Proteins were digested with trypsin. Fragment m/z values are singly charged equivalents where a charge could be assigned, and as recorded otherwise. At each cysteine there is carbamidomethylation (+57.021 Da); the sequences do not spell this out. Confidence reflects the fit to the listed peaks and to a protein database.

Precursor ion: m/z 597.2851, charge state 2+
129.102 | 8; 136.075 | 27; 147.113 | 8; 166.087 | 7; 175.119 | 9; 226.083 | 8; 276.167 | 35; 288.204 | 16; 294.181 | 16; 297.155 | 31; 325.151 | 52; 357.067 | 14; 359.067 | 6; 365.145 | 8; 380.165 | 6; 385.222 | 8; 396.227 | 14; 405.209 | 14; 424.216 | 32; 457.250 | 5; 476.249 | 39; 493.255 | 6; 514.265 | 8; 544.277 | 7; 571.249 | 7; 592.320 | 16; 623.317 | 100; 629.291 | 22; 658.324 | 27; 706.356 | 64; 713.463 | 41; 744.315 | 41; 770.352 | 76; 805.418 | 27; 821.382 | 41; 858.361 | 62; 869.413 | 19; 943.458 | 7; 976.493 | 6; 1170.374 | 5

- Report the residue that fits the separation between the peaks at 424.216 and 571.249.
  Spacing 147.033 -> methionine (M) with oxidation, residue mass 147.035.

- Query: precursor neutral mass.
  1192.556 Da, from (m/z − 1.00728) × 2.

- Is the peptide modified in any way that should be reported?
  Yes. The peptide carries the following: cyclisation to pyroglutamate on the N-terminus and oxidation on M5.

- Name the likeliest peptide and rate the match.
  [-17.0265]-QNVVM[+15.9949]FAETR [0.99]

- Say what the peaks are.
  175.119 = y1 | 226.083 = b2 | 276.167 = y2 | 297.155 = a3 | 325.151 = b3 | 396.227 = a4 | 405.209 = y3 | 424.216 = b4 | 476.249 = y4 | 571.249 = b5 | 623.317 = y5 | 706.356 = y6-CH4SO | 770.352 = y6 | 805.418 = y7-CH4SO | 869.413 = y7

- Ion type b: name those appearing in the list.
  b2, b3, b4 and b5.

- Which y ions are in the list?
  y1, y2, y3, y4, y5, y6 and y7.

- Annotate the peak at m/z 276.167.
  The identity of the m/z 276.167 peak is y2: the last 2 residues (TR), charge 1+.